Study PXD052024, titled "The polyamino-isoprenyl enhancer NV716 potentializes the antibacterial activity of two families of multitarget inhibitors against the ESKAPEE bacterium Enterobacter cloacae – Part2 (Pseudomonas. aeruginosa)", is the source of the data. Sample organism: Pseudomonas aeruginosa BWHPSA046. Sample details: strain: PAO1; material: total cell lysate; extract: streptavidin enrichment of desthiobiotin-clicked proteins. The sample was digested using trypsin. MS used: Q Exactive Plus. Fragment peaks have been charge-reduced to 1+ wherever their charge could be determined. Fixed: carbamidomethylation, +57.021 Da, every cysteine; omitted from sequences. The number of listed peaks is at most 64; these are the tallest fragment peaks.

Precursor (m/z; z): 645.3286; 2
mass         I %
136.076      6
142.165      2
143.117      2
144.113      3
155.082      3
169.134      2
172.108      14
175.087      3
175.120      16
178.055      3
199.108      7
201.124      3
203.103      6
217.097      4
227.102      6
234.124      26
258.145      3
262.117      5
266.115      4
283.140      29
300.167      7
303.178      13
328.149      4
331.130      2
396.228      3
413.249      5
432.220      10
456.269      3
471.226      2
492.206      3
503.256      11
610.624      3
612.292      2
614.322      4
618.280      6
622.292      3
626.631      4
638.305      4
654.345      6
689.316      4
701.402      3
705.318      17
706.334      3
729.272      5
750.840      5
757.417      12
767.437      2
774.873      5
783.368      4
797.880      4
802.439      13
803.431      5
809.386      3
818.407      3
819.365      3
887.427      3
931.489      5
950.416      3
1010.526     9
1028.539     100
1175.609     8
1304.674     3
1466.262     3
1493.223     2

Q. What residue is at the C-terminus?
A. R (arginine).

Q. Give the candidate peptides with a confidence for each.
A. NFPETLNVAER (0.99)

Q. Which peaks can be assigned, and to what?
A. {"y_1": 175.120, "a_2": 234.124, "b_2": 262.117, "int. PET": 328.149, "int. PETLNV": 654.345, "y_6": 701.402, "y_7": 802.439, "y_8": 931.489, "y_9-H2O": 1010.526, "y_9": 1028.539, "y_10": 1175.609}

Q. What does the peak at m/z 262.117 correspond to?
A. m/z 262.117 is b_2: the first 2 residues (NF), charge 1+.

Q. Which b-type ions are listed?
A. b2.

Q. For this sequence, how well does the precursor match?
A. Since the calculated m/z is 645.3279, the error works out to +1.1 ppm.